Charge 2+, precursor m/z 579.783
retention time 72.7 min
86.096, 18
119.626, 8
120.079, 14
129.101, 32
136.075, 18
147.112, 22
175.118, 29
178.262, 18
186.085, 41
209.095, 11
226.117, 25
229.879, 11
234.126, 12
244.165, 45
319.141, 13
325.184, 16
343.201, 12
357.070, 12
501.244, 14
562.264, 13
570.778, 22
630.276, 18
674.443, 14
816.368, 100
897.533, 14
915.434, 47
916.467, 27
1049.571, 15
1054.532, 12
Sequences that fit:
- DKVWEYYR, 0.99
Intensity explained: 42%; Bond coverage: 4 of 7; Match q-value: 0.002
Marked peaks: immonium Y = 136.075, y1 = 175.118, b2-H2O = 226.117, b3-H2O = 325.184, y3 = 501.244, precursor-H2O^2+ = 570.778, y5 = 816.368, y6 = 915.434

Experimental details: Recorded for this sample: organism: Saccharomyces cerevisiae. Proteolysis was carried out with trypsin. Fragmentation method: HCD.